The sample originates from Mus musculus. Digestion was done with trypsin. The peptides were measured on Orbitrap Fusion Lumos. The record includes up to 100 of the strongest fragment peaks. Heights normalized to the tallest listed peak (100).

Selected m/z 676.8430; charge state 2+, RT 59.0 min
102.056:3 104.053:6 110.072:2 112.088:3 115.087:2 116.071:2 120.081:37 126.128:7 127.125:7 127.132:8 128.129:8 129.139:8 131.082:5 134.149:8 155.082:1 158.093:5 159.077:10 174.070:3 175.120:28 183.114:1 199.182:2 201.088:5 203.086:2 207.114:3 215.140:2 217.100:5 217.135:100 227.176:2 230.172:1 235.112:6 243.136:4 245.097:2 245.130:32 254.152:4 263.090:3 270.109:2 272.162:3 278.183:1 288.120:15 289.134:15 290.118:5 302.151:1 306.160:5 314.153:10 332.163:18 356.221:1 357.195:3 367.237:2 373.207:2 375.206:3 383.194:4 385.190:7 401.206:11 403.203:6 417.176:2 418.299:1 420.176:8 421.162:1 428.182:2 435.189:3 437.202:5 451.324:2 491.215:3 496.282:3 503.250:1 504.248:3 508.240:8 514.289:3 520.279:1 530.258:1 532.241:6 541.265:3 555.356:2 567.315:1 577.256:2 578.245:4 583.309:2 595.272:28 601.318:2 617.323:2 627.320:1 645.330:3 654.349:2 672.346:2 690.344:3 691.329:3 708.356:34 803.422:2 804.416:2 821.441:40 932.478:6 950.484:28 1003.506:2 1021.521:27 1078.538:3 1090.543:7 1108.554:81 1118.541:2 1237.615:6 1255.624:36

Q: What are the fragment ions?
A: 175.120: y1 +R, 306.160: y2 +M, 437.202: y3 +M, 508.240: y4 +A, 595.272: y5 +S, 708.356: y6 +L, 821.441: y7 +L, 950.484: y8 +E, 1021.521: y9 +A, 1108.554: y10 +S, 1255.624: y11 +F, 245.130: b2 +PF, 332.163: b3 +S, 403.203: b4 +A, 532.241: b5 +E, 645.330: b6 +L, 158.093: y1-NH3, 289.134: y2-NH3, 420.176: y3-NH3, 491.215: y4-NH3, 577.256: y5-H2O, 578.245: y5-NH3, 690.344: y6-H2O, 691.329: y6-NH3, 804.416: y7-NH3, 932.478: y8-H2O, 1003.506: y9-H2O, 1090.543: y10-H2O, 1237.615: y11-H2O, 314.153: b3-H2O, 385.190: b4-H2O, 627.320: b6-H2O, 217.135: a2, 375.206: a4, 504.248: a5, 131.082: internal-SA-CO, 159.077: internal-SA, 199.182: internal-LL-CO, 201.088: internal-AE, 203.086: internal-AM, 215.140: internal-EL-CO, 227.176: internal-LL, 243.136: internal-EL, 254.152: internal-LSA-H2O, 263.090: internal-MM, 270.109: internal-SAE-H2O, 272.162: internal-LSA, 288.120: internal-SAE, 290.118: internal-SAM, 356.221: internal-ELL, 401.206: internal-SAEL, 421.162: internal-SAMM, 435.189: internal-FSAE, 102.056: imm. E, 104.053: imm. M, 112.088: imm. R-NH3, 120.081: imm. F

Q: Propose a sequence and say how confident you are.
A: PFSAELLSAMMR
Confidence: confident

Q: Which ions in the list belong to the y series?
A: y1, y2, y3, y4, y5, y6, y7, y8, y9, y10 and y11.